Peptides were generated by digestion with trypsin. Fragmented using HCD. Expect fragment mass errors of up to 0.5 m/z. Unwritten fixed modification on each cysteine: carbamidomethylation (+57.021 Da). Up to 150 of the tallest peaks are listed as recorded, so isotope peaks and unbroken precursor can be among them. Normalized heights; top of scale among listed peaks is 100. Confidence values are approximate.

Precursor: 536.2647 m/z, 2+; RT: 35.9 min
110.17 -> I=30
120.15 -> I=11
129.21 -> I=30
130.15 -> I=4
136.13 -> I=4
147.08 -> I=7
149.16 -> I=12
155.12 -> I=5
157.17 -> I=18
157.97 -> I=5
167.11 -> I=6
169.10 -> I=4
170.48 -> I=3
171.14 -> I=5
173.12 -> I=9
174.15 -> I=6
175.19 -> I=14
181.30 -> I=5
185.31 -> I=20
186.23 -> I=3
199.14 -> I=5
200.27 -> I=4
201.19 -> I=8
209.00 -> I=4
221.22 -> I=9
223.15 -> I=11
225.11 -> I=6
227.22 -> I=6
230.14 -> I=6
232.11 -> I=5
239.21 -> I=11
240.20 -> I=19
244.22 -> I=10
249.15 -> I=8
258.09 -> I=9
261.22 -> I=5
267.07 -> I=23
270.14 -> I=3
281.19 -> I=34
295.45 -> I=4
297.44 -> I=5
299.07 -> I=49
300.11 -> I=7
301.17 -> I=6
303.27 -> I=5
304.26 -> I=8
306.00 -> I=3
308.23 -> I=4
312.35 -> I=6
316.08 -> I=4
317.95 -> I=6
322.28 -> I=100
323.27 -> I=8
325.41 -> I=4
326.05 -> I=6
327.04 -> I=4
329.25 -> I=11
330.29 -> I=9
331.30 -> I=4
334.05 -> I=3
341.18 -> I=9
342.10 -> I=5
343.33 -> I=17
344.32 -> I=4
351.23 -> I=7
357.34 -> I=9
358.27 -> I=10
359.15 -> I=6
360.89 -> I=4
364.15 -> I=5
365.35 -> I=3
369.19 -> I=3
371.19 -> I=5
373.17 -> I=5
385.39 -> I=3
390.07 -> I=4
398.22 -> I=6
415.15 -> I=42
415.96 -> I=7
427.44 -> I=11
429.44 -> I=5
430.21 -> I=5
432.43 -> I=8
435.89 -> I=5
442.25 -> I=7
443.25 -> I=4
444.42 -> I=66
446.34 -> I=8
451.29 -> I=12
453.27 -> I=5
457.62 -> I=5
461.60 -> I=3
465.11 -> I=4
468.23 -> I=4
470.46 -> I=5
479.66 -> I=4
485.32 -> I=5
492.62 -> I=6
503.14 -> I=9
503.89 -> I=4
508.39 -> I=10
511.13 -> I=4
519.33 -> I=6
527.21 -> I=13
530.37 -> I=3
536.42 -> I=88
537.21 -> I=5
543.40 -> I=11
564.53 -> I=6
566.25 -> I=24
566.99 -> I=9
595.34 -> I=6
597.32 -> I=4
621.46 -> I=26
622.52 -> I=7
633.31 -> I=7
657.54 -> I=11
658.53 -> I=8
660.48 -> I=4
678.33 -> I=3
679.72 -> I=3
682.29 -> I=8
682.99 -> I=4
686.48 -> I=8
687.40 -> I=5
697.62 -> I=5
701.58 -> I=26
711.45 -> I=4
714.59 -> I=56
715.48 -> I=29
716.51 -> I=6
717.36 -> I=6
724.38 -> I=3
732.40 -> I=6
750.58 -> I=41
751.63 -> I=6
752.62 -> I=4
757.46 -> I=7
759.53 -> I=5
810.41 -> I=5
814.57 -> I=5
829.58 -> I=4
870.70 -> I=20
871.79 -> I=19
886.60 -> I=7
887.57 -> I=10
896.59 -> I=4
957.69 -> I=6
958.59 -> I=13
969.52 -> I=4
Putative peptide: SPHEIADFR
Match probability: 99%
Modified residues: none
Monoisotopic mass: 1070.5145 Da
Error: +0.3 ppm
Explained intensity: 24%
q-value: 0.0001
Protein: CHAD domain-containing protein (DR_2614, Q9RR82)
Protein positions: 94-102
Taxon: Deinococcus radiodurans
Residues whose order the peaks leave open: S1-P2, A6-F8
Annotation:
322.28	y2 or b3
444.42	y7++
750.58	y6
110.17	imm. H
621.46	y5
185.31	b2
157.17	a2 or y1-H2O
175.19	y1
451.29	b4
120.15	imm. F
508.39	y4
887.57	y7
622.52	y5 M+1
751.63	y6 M+1